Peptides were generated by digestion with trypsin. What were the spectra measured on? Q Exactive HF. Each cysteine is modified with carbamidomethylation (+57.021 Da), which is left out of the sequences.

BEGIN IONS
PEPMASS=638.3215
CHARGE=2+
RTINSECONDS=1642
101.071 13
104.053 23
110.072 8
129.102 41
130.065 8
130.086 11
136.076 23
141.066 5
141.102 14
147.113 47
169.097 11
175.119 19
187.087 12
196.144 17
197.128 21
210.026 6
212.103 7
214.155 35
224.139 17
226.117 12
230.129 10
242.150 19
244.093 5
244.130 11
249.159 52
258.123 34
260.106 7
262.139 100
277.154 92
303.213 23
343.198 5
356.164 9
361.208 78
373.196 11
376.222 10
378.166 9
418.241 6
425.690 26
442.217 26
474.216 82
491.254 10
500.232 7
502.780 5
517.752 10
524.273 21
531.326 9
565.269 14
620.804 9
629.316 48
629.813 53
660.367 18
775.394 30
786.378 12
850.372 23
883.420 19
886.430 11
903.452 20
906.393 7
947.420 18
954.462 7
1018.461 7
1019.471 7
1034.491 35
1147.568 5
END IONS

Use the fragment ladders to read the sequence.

A neutral mass of 1274.628 Da follows from the precursor at m/z 638.3215 with charge 2+.

y ladder, read from the C-terminal end, beginning with water plus a proton (19.018):
y1 147.113: +128.095 = K
y2 303.213: +156.100 = R
y3 418.241: +115.028 = D
y4 531.326: +113.085 = L/I
y5 660.367: +129.041 = E
y6 775.394: +115.027 = D
y7 903.452: +128.058 = Q
y8 1034.491: +131.039 = M
y9 1147.568: +113.077 = L/I
Step from the final y ion to the whole peptide (MH+): 128.07 = Q

With a calculated mass of 1274.629 Da, QLMQDELDRK is the matched peptide. The steps do not tell L from I, so the letters chosen there are not shown by the ladders.

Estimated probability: 99%
Peak labels: 101.071 [a1], 104.053 [imm M], 129.102 [y1-H2O], 130.086 [y1-NH3], 147.113 [y1], 214.155 [a2], 224.139 [b2-H2O], 242.150 [b2], 303.213 [y2], 356.164 [b3-NH3], 418.241 [y3], 517.752 [y8 2+], 531.326 [y4], 565.269 [b9 2+], 629.316 [p-H2O 2+], 629.813 [p-NH3 2+], 660.367 [y5], 775.394 [y6], 886.430 [y7-NH3], 903.452 [y7], 1034.491 [y8], 1147.568 [y9]